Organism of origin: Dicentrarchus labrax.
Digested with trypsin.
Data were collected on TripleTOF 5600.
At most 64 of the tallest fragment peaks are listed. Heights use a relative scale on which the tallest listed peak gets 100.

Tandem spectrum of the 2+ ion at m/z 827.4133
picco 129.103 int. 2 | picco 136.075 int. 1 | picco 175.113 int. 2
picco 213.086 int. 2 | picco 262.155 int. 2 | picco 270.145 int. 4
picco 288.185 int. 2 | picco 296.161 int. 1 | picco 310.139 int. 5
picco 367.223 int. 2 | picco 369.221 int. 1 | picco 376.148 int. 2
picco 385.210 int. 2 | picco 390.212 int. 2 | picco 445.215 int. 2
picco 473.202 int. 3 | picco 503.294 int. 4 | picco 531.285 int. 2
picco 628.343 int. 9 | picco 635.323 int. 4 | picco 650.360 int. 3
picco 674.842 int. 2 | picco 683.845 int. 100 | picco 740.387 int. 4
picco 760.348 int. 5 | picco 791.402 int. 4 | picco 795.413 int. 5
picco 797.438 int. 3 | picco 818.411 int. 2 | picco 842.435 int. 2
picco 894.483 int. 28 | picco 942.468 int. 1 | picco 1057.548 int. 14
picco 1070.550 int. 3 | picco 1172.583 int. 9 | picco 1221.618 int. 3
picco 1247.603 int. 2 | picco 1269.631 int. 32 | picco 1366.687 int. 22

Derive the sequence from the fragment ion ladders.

Precursor m/z = 827.4133, charge = 2+, neutral mass = 1652.812 Da.

The y-ion series, read from the C-terminus, with a start of 19.018 (water plus a proton):
y2 262.155: +243.137 = a gap that fits D + K, or R + S (order open)
y3 390.212: +128.057 = Q
y4 503.294: +113.082 = L/I
y5 650.360: +147.066 = F
y6 797.438: +147.078 = F
y7 894.483: +97.045 = P
y8 1057.548: +163.065 = Y
y9 1172.583: +115.035 = D
y10 1269.631: +97.048 = P
y11 1366.687: +97.056 = P
From the last y ion to the intact peptide (MH+): 287.13 = a gap that fits C(+71.04) + L/I, or M + R, or T + W (order open)

b ions read from the N-terminal end; the starting point is a proton (1.007):
b(n) 385.210: +384.203 = a gap of unknown composition
b(n) 760.348: +375.138 = a gap of unknown composition

Partial sequence: (287.13 Da)PPDYPFFLQ(243.137 Da). I and L are not distinguished.

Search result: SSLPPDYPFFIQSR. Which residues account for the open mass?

287.13: SSL, 287.148 by calculation
243.137: SR, 243.133 by calculation
Total: 1652.820 Da calculated, 1652.812 Da from the precursor.

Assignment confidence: 99%
Labelled peaks:
immonium Y: 136.075
internal-PD: 213.086
y_2: 262.155
b_3-H2O: 270.145
internal-PPD: 310.139
b_4: 385.210
y_3: 390.212
internal-PPDY: 473.202
y_4: 503.294
y_10^2: 635.323
y_5: 650.360
y_11-H2O^2: 674.842
y_11^2: 683.845
y_12^2: 740.387
b_7: 760.348
y_6: 797.438
prec-H2O^2: 818.411
y_7: 894.483
y_8: 1057.548
y_9: 1172.583
y_10: 1269.631
y_11: 1366.687